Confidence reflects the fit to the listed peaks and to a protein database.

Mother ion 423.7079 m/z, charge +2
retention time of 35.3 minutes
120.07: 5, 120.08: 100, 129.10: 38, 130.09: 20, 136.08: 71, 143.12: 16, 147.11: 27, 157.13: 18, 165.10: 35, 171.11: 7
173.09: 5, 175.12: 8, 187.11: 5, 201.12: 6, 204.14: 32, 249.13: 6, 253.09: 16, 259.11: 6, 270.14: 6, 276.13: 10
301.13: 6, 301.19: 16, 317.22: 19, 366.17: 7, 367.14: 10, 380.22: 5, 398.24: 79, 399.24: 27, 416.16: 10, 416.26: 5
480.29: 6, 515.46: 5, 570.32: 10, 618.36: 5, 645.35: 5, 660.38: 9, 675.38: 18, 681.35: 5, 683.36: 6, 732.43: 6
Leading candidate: KM[+15.9949]ETHGK 0.90
Modified residues: oxidation on M2 | Share of listed intensity explained: 20% | Cleavages seen: 3 of 6 | Source protein: Outer dense fiber of sperm tails 2-like (Odf2l, A0A8I5ZXN4) | Residues: 341-347 | Measured neutral mass: 845.401 Da | Residues whose order the peaks leave open: K1-M2, E3-H5
Fragment matches: 147.11 y(1) +K, 204.14 y(2) +G, 276.13 b(2) +KM[+15.9949], 129.10 y(1)-H2O, 130.09 y(1)-NH3, 187.11 y(2)-NH3, 259.11 b(2)-NH3

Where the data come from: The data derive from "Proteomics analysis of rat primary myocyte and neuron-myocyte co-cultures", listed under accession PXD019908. The sample is from Rattus norvegicus. Conditions of this sample: material: neonatal cardiomyocyte and sympathetic neuron co-culture cells; treatment: co-culture with sympathetic stellate neurons. Digestion enzyme: trypsin. Instrument of acquisition: Q Exactive.